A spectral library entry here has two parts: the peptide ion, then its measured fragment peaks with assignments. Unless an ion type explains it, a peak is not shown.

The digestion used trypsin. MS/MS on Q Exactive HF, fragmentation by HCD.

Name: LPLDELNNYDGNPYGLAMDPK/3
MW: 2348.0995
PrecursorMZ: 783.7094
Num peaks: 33
183.15 10 a2+
211.14 8 b2+
226.16 13 y2-H2O+
233.13 20 internal PY-CO
242.15 4 internal GLA
244.17 100 y2+
261.12 7 internal PY
279.10 5 internal YD
318.11 5 internal AMD
318.15 12 internal PYG
326.17 11 internal PLD
359.19 6 y3+
431.23 7 internal PYGL
439.26 7 b4+
455.21 9 internal PLDE
490.23 7 y4+
496.25 13 y9++
502.27 7 internal PYGLA
540.30 6 a5+
561.27 15 y5+
568.30 22 b5+
653.39 6 a6+
674.36 6 y6+
681.38 11 b6+
731.38 39 y7+
795.43 13 b7+
892.44 12 b8-NH3+
894.44 19 y8+
909.47 23 b8+
991.49 47 y9+
1187.56 5 b10+
1341.60 7 b12-NH3+
1358.63 10 b12+
Probability correct: 0.98

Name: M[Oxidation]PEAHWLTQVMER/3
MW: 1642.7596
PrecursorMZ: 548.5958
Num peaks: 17
159.09 100 immonium W
175.12 57 y1+
181.10 10 b2-CH4SO+
215.14 8 internal LT
227.10 8 internal PE
230.11 9 internal TQ
304.16 10 y2+
435.20 47 y3+
518.24 45 b5-CH4SO+
534.27 48 y4+
582.24 25 b5+
645.30 13 y5-NH3+
662.33 35 y5+
748.87 10 y12++
763.38 91 y6+
876.46 42 y7+
1062.54 19 y8+
Probability correct: 0.99